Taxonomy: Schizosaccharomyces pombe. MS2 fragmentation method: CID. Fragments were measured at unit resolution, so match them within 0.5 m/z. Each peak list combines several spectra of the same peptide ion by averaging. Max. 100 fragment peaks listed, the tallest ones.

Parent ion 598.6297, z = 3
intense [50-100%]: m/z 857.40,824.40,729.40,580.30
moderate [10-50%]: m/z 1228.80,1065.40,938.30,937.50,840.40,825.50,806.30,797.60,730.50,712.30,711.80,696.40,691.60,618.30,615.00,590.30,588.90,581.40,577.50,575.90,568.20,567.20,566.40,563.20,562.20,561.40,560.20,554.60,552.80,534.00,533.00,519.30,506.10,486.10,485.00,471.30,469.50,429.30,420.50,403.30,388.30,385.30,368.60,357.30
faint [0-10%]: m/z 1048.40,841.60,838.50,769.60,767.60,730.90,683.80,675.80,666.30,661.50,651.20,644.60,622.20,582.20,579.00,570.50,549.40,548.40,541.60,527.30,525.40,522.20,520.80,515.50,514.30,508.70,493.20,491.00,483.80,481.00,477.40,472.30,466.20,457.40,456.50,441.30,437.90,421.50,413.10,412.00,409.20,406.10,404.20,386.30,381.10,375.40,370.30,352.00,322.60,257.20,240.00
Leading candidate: SPDIFTYIQYYQQK (confidence 99%)
Modified residues: none
Share of listed intensity explained: 41%
Cleavages seen: 7 of 13
From protein: Uncharacterized protein C11D3.16c (SPAC11D3.16c, Q10095)
Location: 49-62
Fragment assignments:
729.40 y5+
824.40 b7+ or b13++
857.40 y6+
566.40 y4+
730.50 y5+ iso1
469.50 b8++
615.00 b10++
560.20 b5+
1065.40 b9+
429.30 y6++
712.30 y5-NH3+
937.50 b8+
403.30 y3+
691.60 y10++
840.40 y6-NH3+
618.30 y9++
385.30 y3-H2O+ or a4+
696.40 b11++
413.10 b4+ or b7++
661.50 b6+
841.60 y6-NH3+ iso1
404.20 y3+ iso1
257.20 y2-H2O+